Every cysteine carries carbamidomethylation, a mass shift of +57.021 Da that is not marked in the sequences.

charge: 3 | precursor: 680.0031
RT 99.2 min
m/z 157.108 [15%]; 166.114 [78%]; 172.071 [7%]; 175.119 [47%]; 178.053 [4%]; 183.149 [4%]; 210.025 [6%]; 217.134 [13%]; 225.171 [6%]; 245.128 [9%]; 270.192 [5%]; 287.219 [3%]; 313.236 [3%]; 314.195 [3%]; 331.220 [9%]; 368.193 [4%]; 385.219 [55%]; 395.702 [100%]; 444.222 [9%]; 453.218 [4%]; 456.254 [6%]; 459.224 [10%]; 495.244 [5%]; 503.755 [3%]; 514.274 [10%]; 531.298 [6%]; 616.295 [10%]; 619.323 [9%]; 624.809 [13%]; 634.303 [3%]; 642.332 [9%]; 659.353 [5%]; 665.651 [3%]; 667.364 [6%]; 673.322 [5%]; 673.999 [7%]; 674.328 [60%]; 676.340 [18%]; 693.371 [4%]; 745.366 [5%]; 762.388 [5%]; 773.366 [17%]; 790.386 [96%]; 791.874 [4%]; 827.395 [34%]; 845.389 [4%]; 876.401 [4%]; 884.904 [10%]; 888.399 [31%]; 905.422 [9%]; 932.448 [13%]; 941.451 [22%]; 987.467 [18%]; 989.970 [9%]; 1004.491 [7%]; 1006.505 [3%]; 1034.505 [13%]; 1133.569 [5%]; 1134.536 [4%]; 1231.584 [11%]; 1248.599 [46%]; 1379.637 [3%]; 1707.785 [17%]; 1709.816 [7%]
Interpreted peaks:
| m/z | ion |
|---|---|
| 175.119 | y1 +R |
| 331.220 | y2 +R |
| 166.114 | y2²⁺ |
| 531.298 | y4 +AE |
| 659.353 | y5 +Q |
| 905.422 | y7 +DM |
| 453.218 | y7²⁺ |
| 1004.491 | y8 +V |
| 791.874 | y13²⁺ |
| 827.395 | y14²⁺ +A |
| 884.904 | y15²⁺ +D |
| 941.451 | y16²⁺ +L |
| 270.192 | b2 +RL |
| 385.219 | b3 +D |
| 456.254 | b4 +A |
| 619.323 | b5 +Y |
| 676.340 | b6 +G |
| 790.386 | b7 +N |
| 395.702 | b7²⁺ |
| 444.222 | b8²⁺ +P |
| 1034.505 | b9 +F |
| 1133.569 | b10 +V |
| 1248.599 | b11 +D |
| 624.809 | b11²⁺ |
| 1379.637 | b12 +M |
| 1707.785 | b15 +QAE |
| 932.448 | b16²⁺ +R |
| 157.108 | y1-H2O |
| 314.195 | y2-NH3 |
| 514.274 | y4-NH3 |
| 642.332 | y5-NH3 |
| 888.399 | y7-NH3 |
| 987.467 | y8-NH3 |
| 1134.536 | y9-NH3 |
| 673.322 | y11-NH3²⁺ |
| 876.401 | y15-NH3²⁺ |
| 368.193 | b3-NH3 |
| 773.366 | b7-NH3 |
| 1231.584 | b11-NH3 |
| 616.295 | b11-NH3²⁺ |
| 845.389 | b15-H2O²⁺ |
| 762.388 | a7 |
| 1006.505 | a9 |
| 673.999 | p-H2O³⁺ |
| 674.328 | p-NH3³⁺ |
| 172.071 | internal GN |
| 217.134 | internal PF-CO |
| 245.128 | internal PF |
| 459.224 | internal PFVD |
Sequence: RLDAYGNPFVDMQAERR
Probability: 0.99
Mods: none; Molecular formula: C87H136N28O27S; Theoretical neutral mass: 2036.9850 Da; Precursor mass error: +1.2 ppm; Share of listed intensity explained: 92%; From protein: Uncharacterized protein (LtaPh_2706400, A0A640KK59); Position in protein: 732-748; Measured neutral mass: 2036.987 Da

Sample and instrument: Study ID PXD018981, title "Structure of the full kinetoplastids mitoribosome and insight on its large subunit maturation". The study covers Leishmania tarentolae and Trypanosoma cruzi cruzi. Digestion: trypsin. Acquisition: HCD on Q Exactive.